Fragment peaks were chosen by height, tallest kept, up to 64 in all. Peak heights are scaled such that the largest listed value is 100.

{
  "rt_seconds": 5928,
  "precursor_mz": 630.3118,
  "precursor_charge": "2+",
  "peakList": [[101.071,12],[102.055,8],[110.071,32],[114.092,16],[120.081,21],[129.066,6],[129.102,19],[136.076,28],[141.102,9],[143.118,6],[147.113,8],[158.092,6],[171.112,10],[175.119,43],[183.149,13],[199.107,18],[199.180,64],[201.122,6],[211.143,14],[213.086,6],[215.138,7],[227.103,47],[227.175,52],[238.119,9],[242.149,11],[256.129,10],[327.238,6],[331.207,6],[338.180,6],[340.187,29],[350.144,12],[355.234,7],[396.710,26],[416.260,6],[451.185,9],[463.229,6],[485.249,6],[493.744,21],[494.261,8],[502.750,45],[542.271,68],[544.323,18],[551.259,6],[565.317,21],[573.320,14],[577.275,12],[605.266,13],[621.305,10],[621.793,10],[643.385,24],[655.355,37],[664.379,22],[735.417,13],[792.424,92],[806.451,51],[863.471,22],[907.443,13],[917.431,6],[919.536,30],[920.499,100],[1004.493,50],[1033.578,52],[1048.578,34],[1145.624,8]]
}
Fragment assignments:
- 175.12: y1 +R
- 338.18: y2 +Y
- 485.25: y3 +F
- 542.27: y4 +G
- 655.36: y5 +I
- 396.71: y6++ +H
- 907.44: y7 +D
- 1004.49: y8 +P
- 502.75: y8++
- 256.13: b2 +[+27.9949]-IN
- 605.27: b5 +PDH
- 158.09: y1-NH3
- 493.74: y8-H2O++
- 551.26: y9-NH3++
- 238.12: b2-H2O
- 451.19: b4-NH3
- 114.09: a1
- 577.28: a5
- 621.31: prec-H2O++
- 621.79: prec-NH3++
- 143.12: int IG-CO
- 171.11: int IG
- 213.09: int PD
- 350.14: int PDH
- 463.23: int PDHI
- 110.07: immonium H
- 120.08: immonium F
- 136.08: immonium Y
Leading candidate: [+27.9949]-INPDHIGFYR (85%)
Mods: formylation on the N-terminus
Chemical formula: C58H82N16O16
Precursor mass error: -0.3 ppm
Intensity explained: 38%
Bond coverage: 8 of 9
Taxon: Mus musculus
Measured neutral mass: 1258.609 Da
Order taken from the database: I1-N2

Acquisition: The biological source of the sample is Mus musculus. The sample: genotype: wild type; material: intestine; extract: integral membrane fraction (carbonate-extracted); time: adult. The protein sample was treated with trypsin for digestion.